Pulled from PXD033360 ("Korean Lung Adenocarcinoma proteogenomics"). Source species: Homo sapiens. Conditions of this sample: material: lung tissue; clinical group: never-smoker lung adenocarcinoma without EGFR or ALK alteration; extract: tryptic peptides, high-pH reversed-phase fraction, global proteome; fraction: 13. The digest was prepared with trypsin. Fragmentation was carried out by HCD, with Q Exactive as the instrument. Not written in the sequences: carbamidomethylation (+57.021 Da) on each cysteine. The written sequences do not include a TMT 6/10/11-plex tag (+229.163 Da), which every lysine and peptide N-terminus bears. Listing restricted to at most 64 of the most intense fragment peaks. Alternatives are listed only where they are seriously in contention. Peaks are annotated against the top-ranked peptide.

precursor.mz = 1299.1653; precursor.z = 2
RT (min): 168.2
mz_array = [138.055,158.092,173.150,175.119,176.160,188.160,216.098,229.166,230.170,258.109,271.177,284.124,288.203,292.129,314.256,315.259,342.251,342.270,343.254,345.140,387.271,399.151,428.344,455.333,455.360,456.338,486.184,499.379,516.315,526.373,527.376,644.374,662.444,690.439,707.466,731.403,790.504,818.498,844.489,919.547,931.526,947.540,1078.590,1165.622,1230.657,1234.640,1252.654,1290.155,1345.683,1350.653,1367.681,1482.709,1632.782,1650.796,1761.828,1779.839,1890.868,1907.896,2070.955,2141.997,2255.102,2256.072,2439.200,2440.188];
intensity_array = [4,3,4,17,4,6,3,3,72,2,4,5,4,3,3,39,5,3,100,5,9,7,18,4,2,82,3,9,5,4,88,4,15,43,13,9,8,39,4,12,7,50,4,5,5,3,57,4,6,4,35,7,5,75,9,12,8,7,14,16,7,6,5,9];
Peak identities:
- 175.119: y(1)
- 288.203: y(2)
- 387.271: y(3)
- 516.315: y(4)
- 644.374: y(5)
- 731.403: y(6)
- 844.489: y(7)
- 931.526: y(8)
- 1078.590: y(9)
- 1165.622: y(10)
- 1252.654: y(11)
- 1367.681: y(12)
- 1482.709: y(13)
- 1650.796: y(15)
- 1779.839: y(16)
- 1907.896: y(17)
- 2070.955: y(18)
- 2141.997: y(19)
- 2255.102: y(20)
- 343.254: b(1)
- 456.338: b(2)
- 527.376: b(3)
- 690.439: b(4)
- 818.498: b(5)
- 947.540: b(6)
- 1230.657: b(9)
- 1345.683: b(10)
- 158.092: y(1)-NH3
- 271.177: y(2)-NH3
- 1234.640: y(11)-H2O
- 1350.653: y(12)-NH3
- 1632.782: y(15)-H2O
- 1761.828: y(16)-H2O
- 1890.868: y(17)-NH3
- 315.259: a(1)
- 428.344: a(2)
- 499.379: a(3)
- 662.444: a(4)
- 790.504: a(5)
- 919.547: a(6)
- 1290.155: precursor-H2O 2+
- 216.098: int SQ
- 258.109: int QE
- 284.124: int PAD
- 292.129: int YQ
- 345.140: int SQE
- 399.151: int PADD
- 486.184: int PADDS
- 230.170: whole tag
Proposed peptide: LIAYQEPADDSSFSLSQEVLR
Est. probability: 99%
Calculated monoisotopic mass: 2596.3224 Da | Intensity explained: 93% | Order not fixed by the main ion series: P7-A8